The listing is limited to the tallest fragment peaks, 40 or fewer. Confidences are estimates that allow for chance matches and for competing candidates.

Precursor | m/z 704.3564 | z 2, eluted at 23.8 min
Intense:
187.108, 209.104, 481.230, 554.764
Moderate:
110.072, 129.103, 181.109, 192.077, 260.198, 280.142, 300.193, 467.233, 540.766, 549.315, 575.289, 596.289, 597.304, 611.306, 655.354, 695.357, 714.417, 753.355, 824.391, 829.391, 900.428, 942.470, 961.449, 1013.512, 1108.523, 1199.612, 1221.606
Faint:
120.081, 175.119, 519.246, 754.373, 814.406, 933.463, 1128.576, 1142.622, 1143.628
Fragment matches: {"imm. H": 110.07, "imm. F": 120.08, "a2": 181.11, "y2": 187.11, "b2": 209.10, "b3": 280.14, "y3": 300.19, "b10++": 481.23, "b11++": 554.76, "b12++": 611.31, "y6": 655.35, "precursor-H2O++": 695.36, "b8": 753.36, "b9": 824.39, "a10": 933.46, "b10": 961.45, "b11": 1108.52, "y11": 1128.58, "y12": 1199.61, "b12": 1221.61}
Likeliest peptide: AHASTEGVAHFLPA
Certainty: 0.99
Other possibilities: n/a
Calculated monoisotopic mass: 1406.6943 Da | Precursor mass error: +2.8 ppm | Explained intensity: 72% | Cleavages seen: 7 of 13 | Source protein: Phosphoglycerate kinase (pgk, A0A1M6C497) | Protein positions: 152-165 | Precursor neutral mass: 1406.698 Da | Peptide ends: one end was not made by the enzyme | Stretches of unproven order: A1-H2, S4-V8, P13-A14

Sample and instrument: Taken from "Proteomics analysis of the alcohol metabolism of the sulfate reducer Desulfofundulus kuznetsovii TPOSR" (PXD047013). Sample from Desulfofundulus sp. TPOSR. Recorded for this sample: strain: TPOSR (DSM 110707); genome: GCF_011393055.1; material: cells; treatment: lactate (20 mM) as electron donor; time: mid-exponential phase. Cleavage enzyme: trypsin. The peptide ions were fragmented by HCD; the mass spectrometer was Orbitrap Exploris 480.